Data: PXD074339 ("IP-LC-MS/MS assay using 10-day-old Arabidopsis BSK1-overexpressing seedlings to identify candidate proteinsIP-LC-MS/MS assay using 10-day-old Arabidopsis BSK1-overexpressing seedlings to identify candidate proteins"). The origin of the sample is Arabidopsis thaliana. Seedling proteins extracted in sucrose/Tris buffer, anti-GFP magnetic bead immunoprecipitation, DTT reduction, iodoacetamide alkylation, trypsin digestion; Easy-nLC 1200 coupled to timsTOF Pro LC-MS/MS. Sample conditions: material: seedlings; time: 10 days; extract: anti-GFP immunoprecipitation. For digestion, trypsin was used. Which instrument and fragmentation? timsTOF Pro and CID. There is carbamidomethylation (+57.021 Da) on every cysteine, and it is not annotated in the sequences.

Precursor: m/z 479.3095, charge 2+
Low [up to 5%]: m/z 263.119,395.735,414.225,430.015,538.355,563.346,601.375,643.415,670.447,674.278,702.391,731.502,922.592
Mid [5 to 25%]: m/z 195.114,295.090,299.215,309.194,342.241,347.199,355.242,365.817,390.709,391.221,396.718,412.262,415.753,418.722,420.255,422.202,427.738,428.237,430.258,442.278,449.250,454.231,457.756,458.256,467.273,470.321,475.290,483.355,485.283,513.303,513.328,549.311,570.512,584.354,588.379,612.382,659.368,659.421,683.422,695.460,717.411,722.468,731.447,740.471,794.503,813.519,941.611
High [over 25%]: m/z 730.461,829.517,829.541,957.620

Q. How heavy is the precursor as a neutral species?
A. Taking the proton mass 1.00728 off the m/z and then multiplying by 2 gives 956.604 Da.

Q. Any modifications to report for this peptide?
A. The answer is no.

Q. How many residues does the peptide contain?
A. It has 9 residues.

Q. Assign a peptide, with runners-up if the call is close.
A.
1. KVAALKEAK, probability 0.99

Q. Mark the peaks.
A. 730.461 y(7), 957.620 prec, 829.517 y(8), 722.468 b(7)-H2O, 347.199 y(3), 475.290 y(4), 659.421 y(6), 588.379 y(5), 458.256 y(4)-NH3, 740.471 b(7), 299.215 b(3)

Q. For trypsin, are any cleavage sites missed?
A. Yes: after K1 and K6 (2 in all).